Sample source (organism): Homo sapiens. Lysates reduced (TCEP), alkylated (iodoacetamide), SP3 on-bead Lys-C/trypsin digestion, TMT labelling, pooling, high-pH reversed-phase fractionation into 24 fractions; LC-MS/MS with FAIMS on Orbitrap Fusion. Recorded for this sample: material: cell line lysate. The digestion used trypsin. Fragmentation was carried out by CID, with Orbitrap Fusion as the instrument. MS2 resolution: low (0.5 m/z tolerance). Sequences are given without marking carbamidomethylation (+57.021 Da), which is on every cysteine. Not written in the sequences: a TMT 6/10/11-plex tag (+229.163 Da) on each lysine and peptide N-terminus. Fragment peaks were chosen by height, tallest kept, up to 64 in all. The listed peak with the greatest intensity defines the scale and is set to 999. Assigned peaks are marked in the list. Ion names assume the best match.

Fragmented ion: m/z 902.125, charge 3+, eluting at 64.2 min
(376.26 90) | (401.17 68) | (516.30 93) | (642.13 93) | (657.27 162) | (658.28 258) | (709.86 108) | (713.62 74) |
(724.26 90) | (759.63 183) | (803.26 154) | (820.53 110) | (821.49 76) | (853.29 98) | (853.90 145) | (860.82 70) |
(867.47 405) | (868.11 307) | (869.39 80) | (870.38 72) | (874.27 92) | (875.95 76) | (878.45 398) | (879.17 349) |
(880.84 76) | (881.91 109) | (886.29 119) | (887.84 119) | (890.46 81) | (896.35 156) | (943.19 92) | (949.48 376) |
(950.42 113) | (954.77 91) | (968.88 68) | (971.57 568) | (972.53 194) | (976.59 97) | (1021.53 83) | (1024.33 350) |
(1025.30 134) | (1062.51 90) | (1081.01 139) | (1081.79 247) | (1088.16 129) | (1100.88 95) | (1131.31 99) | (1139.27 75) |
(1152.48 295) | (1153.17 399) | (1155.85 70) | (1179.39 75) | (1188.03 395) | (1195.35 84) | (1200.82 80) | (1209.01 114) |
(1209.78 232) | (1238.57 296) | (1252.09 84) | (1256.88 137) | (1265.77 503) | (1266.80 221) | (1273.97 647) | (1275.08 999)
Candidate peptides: no confident match